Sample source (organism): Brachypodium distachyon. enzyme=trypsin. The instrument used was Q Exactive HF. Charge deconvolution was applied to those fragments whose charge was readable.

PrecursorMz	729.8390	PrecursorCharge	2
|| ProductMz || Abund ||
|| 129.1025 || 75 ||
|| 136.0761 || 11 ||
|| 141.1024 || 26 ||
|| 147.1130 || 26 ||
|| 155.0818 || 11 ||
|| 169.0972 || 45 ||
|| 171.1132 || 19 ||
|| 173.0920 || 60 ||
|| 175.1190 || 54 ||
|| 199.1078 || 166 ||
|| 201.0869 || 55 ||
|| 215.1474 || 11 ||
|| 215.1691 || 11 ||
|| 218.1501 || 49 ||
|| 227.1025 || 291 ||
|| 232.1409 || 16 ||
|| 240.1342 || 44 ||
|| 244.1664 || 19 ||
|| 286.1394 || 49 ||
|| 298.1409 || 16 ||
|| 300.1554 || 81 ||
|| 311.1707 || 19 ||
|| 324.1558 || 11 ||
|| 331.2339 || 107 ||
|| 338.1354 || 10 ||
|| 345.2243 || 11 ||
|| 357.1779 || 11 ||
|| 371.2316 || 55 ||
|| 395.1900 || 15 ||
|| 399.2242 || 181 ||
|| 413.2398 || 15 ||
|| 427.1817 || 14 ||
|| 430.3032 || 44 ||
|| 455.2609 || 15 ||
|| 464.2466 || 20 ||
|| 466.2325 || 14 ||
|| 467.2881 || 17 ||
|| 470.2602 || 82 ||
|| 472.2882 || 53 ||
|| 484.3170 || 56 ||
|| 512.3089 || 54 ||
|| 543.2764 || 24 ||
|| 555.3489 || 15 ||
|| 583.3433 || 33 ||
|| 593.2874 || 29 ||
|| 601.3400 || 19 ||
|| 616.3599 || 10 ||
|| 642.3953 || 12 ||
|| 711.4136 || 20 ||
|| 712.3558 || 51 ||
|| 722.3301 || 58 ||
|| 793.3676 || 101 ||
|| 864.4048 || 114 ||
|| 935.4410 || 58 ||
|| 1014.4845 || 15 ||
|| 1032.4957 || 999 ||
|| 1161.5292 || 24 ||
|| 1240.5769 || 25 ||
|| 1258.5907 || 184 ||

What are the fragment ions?
ion	m/z
y1	175.12
y4	464.25
y5	593.29
y6	722.33
y7	793.37
y8	864.40
y9	935.44
y10	1032.50
y11	1161.53
y12	1258.59
b2	201.09
b3	298.14
b4	427.18
y10-H2O	1014.48
y12-H2O	1240.58
a2	173.09
PA-CO internal	141.10
PA internal	169.10
EP-CO internal	199.11
EP internal	227.10
PAA internal	240.13
PAAA internal	311.17
PEP internal	324.16
PEPA internal	395.19
PEPAA internal	466.23

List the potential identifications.
AEPEPAAAEETTSR
Confidence: 99%
Other candidates: -